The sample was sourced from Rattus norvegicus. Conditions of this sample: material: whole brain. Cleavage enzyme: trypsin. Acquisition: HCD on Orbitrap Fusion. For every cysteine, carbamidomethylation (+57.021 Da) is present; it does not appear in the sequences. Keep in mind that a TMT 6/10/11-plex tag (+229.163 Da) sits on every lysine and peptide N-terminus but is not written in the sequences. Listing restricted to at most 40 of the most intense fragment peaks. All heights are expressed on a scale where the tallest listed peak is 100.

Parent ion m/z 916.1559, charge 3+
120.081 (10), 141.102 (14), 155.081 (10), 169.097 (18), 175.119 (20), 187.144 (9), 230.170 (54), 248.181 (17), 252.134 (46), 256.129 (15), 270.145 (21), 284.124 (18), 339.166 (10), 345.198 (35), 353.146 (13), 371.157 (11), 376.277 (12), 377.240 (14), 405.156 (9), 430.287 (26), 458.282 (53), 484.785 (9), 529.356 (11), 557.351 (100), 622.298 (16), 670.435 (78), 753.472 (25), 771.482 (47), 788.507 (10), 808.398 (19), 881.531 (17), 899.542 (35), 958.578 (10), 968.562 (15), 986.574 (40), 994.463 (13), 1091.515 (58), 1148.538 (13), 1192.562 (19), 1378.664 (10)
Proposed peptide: DIVLTQSPATLSVTPGESVSLSCR - firm
Monoisotopic mass: 2745.4422 Da
Share of listed intensity explained: 88%
Backbone bonds with an ion: 14 of 23
From protein: Ig-like domain-containing protein (ENSRNOG00000067079, A0A8I6AB22)
Organism: Rattus norvegicus
Order not shown by the fragments: P8-L11, S12-V13, G16-E17, S18-V19, S20-C23
Peak annotations:
120.081 10 ?
141.102 14 internal PA-28
155.081 10 internal PG
169.097 18 internal PA
175.119 20 y1
187.144 9 ?
230.170 54 intact tag
248.181 17 ?
252.134 46 internal PAT-18
256.129 15 internal SPA
270.145 21 internal PAT
284.124 18 internal PGE
339.166 10 ?
345.198 35 b1
353.146 13 ?
371.157 11 internal PGES
376.277 12 ?
377.240 14 ?
405.156 9 y3-17
430.287 26 a2
458.282 53 b2
484.785 9 ?
529.356 11 a3
557.351 100 b3
622.298 16 y5
670.435 78 b4
753.472 25 b5-18
771.482 47 b5
788.507 10 ?
808.398 19 y7
881.531 17 b6-18
899.542 35 b6
958.578 10 a7
968.562 15 b7-18
986.574 40 b7
994.463 13 y9
1091.515 58 y10
1148.538 13 ?
1192.562 19 y11
1378.664 10 y13